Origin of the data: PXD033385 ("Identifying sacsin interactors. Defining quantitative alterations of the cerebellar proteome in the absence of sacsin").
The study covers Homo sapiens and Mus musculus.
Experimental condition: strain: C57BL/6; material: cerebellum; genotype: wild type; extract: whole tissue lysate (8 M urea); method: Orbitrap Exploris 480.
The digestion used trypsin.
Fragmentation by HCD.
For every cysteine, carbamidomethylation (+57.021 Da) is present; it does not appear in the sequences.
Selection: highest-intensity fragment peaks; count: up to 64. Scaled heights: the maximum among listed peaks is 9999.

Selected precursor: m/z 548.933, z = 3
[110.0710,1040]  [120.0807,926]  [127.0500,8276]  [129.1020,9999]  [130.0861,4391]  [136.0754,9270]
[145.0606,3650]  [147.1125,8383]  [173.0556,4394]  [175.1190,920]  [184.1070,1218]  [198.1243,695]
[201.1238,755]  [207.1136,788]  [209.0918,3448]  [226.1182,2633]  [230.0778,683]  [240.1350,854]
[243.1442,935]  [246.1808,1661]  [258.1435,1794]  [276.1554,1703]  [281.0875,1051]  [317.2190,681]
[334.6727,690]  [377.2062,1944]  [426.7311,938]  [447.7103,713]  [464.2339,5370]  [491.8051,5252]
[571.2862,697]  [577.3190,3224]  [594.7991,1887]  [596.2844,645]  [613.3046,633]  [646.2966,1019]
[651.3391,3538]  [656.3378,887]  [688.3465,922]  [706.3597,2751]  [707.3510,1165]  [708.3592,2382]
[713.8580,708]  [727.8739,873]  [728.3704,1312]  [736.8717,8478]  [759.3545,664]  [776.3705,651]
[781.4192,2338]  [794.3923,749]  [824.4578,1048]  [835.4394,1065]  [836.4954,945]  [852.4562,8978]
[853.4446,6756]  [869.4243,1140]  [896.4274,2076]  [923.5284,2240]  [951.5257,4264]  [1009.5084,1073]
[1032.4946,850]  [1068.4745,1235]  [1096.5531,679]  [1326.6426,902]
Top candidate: GDGNIRYYEISTEK [secure]
Modifications: none
Theoretical neutral mass: 1643.7791 Da
Intensity explained: 54%
Cleavages seen: 13 of 13
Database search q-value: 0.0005
Observed mass: 1643.777 Da
Stretches of unproven order: none
Ion assignments:
[110.0710,1040] [?]  [120.0807,926] [?]  [127.0500,8276] [?]  [129.1020,9999] [y1-H2O]  [130.0861,4391] [y1-NH3]  [136.0754,9270] [immonium Y]
[145.0606,3650] [a2]  [147.1125,8383] [y1]  [173.0556,4394] [b2]  [175.1190,920] [?]  [184.1070,1218] [?]  [198.1243,695] [?]
[201.1238,755] [int(IS)]  [207.1136,788] [?]  [209.0918,3448] [?]  [226.1182,2633] [?]  [230.0778,683] [b3]  [240.1350,854] [?]
[243.1442,935] [?]  [246.1808,1661] [?]  [258.1435,1794] [y2-H2O]  [276.1554,1703] [y2]  [281.0875,1051] [?]  [317.2190,681] [?]
[334.6727,690] [?]  [377.2062,1944] [y3]  [426.7311,938] [?]  [447.7103,713] [?]  [464.2339,5370] [y4]  [491.8051,5252] [?]
[571.2862,697] [?]  [577.3190,3224] [y5]  [594.7991,1887] [y9^2+]  [596.2844,645] [b6-NH3]  [613.3046,633] [b6]  [646.2966,1019] [?]
[651.3391,3538] [y10^2+]  [656.3378,887] [?]  [688.3465,922] [y6-H2O]  [706.3597,2751] [y6]  [707.3510,1165] [?]  [708.3592,2382] [y11^2+]
[713.8580,708] [?]  [727.8739,873] [y12-H2O^2+]  [728.3704,1312] [y12-H2O^2+ M+1]  [736.8717,8478] [y12^2+]  [759.3545,664] [?]  [776.3705,651] [b7]
[781.4192,2338] [?]  [794.3923,749] [y13^2+]  [824.4578,1048] [?]  [835.4394,1065] [?]  [836.4954,945] [?]  [852.4562,8978] [?]
[853.4446,6756] [?]  [869.4243,1140] [y7]  [896.4274,2076] [?]  [923.5284,2240] [?]  [951.5257,4264] [?]  [1009.5084,1073] [?]
[1032.4946,850] [y8]  [1068.4745,1235] [b9]  [1096.5531,679] [?]  [1326.6426,902] [?]